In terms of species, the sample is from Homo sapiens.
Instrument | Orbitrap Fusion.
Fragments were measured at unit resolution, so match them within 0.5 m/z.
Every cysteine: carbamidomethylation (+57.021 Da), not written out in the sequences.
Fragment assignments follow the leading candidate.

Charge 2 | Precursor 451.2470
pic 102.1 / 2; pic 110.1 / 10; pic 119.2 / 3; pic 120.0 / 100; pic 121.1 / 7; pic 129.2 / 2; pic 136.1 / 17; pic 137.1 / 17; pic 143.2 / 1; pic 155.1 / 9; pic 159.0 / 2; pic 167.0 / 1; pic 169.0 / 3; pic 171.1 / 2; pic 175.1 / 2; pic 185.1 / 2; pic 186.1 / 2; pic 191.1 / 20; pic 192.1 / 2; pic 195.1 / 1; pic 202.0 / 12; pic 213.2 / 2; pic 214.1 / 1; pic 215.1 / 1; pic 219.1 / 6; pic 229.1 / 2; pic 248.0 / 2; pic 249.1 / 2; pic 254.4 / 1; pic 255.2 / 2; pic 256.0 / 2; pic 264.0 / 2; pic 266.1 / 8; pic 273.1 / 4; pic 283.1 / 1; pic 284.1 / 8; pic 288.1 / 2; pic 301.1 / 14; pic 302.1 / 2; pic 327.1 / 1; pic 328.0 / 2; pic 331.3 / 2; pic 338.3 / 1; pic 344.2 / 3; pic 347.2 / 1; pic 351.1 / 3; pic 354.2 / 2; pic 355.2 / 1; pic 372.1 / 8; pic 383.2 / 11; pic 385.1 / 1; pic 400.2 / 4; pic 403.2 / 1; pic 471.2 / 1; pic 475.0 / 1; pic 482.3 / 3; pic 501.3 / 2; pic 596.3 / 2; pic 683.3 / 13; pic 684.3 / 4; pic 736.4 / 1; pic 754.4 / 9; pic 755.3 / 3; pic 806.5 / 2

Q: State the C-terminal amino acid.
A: Lysine, i.e. K.

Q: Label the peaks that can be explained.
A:
191.1 a2
683.3 y6
202.0 b2-NH3
383.2 y3
155.1 y1
754.4 y7
284.1 y2
266.1 y2-H2O
219.1 b2
684.3 y6 iso1
482.3 y4
755.3 y7 iso1

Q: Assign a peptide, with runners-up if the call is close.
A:
#1 FASNVVEK[Label:13C(6)15N(2)]	99%

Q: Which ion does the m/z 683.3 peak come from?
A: m/z 683.3 is y6: the last 6 residues (SNVVEK), charge 1+.

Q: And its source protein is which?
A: Pumilio homolog 1 (PUM1, Q14671), residues 1077 to 1084 (shared; other genes: 1).

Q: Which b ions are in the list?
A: b2.

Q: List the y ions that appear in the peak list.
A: y1, y2, y3, y4, y6 and y7.